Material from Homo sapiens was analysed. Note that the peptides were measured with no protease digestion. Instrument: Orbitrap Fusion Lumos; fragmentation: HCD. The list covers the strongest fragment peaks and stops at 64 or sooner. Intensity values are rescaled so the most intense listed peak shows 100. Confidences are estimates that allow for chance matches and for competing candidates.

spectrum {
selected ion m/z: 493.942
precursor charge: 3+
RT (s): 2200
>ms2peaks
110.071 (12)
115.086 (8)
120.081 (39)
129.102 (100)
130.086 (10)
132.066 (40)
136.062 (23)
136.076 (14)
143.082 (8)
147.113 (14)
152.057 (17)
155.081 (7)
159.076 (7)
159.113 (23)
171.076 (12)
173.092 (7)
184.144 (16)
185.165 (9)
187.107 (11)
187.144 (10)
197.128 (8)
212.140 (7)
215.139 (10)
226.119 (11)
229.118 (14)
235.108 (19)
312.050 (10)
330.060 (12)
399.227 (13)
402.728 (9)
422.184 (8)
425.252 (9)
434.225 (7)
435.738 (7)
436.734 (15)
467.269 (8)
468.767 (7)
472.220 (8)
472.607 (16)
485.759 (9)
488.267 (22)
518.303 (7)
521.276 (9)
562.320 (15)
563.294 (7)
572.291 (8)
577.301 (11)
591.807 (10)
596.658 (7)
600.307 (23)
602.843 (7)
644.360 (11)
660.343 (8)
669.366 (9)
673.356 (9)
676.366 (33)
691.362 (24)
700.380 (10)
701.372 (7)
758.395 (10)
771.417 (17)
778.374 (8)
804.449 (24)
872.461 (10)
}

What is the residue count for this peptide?
Number of residues: 13.

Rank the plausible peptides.
#1 KM(ox)ITSVLEKEASK (99%)

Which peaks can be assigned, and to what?
147.113  y1
434.225  y4
562.320  y5
691.362  y6
804.449  y7
402.728  y7++
602.843  y11++
577.301  b5
676.366  b6
129.102  y1-H2O
130.086  y1-NH3
673.356  y6-H2O
212.140  b2-CH4SO
472.607  prec-CH4SO+++
488.267  prec-NH3+++

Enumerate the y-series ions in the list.
y1, y4, y5, y6, y7 and y11.

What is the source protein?
Peroxisomal bifunctional enzyme (EHHADH, Q08426), residues 338 to 350.

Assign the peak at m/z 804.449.
At m/z 804.449: y7, corresponding to the last 7 residues (LEKEASK), charge 1+.

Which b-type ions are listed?
b5 and b6.